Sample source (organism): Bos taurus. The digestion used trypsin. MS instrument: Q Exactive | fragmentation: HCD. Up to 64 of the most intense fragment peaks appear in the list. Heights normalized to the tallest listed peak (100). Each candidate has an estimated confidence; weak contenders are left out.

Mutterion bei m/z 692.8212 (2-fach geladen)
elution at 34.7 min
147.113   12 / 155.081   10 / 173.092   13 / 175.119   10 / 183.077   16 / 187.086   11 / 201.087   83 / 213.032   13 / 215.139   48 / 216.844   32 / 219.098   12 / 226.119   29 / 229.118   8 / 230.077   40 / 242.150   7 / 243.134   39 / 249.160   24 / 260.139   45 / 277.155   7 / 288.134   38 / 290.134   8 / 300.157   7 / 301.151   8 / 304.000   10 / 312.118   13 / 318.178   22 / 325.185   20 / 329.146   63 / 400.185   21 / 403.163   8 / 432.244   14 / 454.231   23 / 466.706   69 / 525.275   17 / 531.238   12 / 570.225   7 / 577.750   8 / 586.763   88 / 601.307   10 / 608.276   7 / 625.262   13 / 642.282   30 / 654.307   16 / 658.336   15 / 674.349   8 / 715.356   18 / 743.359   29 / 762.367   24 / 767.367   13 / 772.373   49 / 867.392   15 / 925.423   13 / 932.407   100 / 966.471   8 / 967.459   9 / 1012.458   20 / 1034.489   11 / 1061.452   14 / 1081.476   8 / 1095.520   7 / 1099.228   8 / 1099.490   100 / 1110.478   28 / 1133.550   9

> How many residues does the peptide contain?
The peptide has 14 residues.

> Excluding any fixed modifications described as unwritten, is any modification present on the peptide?
Negative.

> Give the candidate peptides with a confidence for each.
* NDVAGGQPQVEAEA: 0.99

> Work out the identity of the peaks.
201.087 -> y2-H2O, 219.098 -> y2, 230.077 -> b2, 290.134 -> y3, 300.157 -> internal VEA, 301.151 -> a3, 312.118 -> b3-NH3, 325.185 -> internal PQV, 329.146 -> b3, 400.185 -> b4, 454.231 -> internal PQVE, 625.262 -> b7-NH3, 642.282 -> b7, 654.307 -> internal PQVEAE, 743.359 -> y7, 867.392 -> b9, 966.471 -> b10, 967.459 -> y10-H2O, 1095.520 -> b11
Further peaks fit a co-eluting peptide: TWSSYTDNPSTK/2 at m/z 693.81, with 147.113 -> y1, 288.134 -> b2, 432.244 -> y4, 762.367 -> y7, 925.423 -> y8, 1012.458 -> y9, 1099.490 -> y10